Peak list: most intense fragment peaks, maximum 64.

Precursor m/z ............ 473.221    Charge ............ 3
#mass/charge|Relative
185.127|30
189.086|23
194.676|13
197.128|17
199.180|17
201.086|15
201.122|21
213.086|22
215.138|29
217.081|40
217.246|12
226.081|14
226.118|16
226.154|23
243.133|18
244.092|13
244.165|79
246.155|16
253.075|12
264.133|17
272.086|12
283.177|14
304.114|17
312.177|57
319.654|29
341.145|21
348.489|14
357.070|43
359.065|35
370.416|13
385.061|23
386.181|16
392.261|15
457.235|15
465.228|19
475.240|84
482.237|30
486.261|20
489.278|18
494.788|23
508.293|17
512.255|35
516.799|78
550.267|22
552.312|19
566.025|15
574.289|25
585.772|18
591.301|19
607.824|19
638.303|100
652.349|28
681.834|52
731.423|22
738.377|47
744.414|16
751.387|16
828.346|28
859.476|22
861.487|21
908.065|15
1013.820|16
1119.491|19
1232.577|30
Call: NPQDPDIYYHR (0.99)
Modified residues: none
Chemical formula: C63H88N18O20
Theoretical neutral mass: 1416.6422 Da
Matched intensity: 19%
Bond coverage: 5 of 10
Protein match: Mitochondrial import receptor subunit-like protein (CTHT_0062880, G0SE88)
Species: Chaetomium thermophilum
Residues the ladder does not order: N1-D4, P5-D6, H10-R11
Fragment assignments: y2 at 312.18, y3 at 475.24, y4 at 638.30, y4²⁺ at 319.65, y5 at 751.39, y7²⁺ at 482.24

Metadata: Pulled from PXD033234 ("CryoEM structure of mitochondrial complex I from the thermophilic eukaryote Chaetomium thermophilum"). The sample was prepared from Thermochaetoides thermophila. The sample: material: purified mitochondrial complex I. Proteins were proteolysed with trypsin. Acquisition details: instrument Orbitrap Fusion Lumos, fragmentation HCD.